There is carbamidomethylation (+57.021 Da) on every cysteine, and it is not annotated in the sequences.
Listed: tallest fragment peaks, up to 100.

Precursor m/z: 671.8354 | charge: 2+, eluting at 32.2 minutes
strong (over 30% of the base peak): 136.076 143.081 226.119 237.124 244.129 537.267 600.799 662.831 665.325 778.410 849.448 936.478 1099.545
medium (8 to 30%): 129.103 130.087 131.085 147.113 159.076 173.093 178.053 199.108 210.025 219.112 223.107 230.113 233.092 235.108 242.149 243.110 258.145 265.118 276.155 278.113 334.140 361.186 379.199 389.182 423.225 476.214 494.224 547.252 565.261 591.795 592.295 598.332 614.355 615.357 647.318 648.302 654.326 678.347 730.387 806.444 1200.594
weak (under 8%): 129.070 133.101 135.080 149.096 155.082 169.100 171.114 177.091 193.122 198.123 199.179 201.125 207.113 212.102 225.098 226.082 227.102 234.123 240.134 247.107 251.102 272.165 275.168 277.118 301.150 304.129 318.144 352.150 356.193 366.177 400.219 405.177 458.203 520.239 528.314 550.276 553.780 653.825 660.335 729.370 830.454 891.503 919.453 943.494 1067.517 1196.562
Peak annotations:
147.113 y1
276.155 y2
423.225 y3
537.267 y4
665.325 y5
778.410 y6
849.448 y7
936.478 y8
1099.545 y9
550.276 y9(2+)
1200.594 y10
600.799 y10(2+)
143.081 b2
244.129 b3
494.224 b5
565.261 b6
678.347 b7
1067.517 b10
1196.562 b11
129.103 y1-H2O
130.087 y1-NH3
258.145 y2-H2O
520.239 y4-NH3
647.318 y5-H2O
648.302 y5-NH3
919.453 y8-NH3
591.795 y10-H2O(2+)
226.119 b3-H2O
389.182 b4-H2O
476.214 b5-H2O
547.252 b6-H2O
660.335 b7-H2O
662.831 precursor-H2O(2+)
155.082 int. AT-H2O
159.076 int. SA
173.093 int. AT
223.107 int. YS-CO
233.092 int. YS-H2O
237.124 int. TY-CO
242.149 int. LQ
243.110 int. QN
247.107 int. TY-H2O
251.102 int. YS
265.118 int. TY
277.118 int. FE
334.140 int. TYS-H2O
352.150 int. TYS
356.193 int. LQN
400.219 int. SALQ
136.076 immonium Y
592.295 y10-H2O(2+) isotope
Sequences that fit:
1) AATYSALQNFEK, almost certain
Mods: none; Calculated monoisotopic mass: 1341.6565 Da; Precursor error: -0.2 ppm; Matched intensity: 74%; Protein: Small glutamine-rich tetratricopeptide repeat-containing protein (sgt, Q54VG4); Protein's organism: Dictyostelium discoideum; Stretches of unproven order: none

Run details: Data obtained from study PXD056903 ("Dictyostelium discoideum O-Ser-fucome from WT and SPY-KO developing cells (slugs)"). The sample under study is from Dictyostelium discoideum. Sample details: strain: AX3; genotype: wild type; treatment: immunoprecipitation with anti-O-Ser-fucose antibody; extract: anti-FOS immunoprecipitate. Proteins were cut into peptides with trypsin. Data were collected with HCD fragmentation on Q Exactive Plus.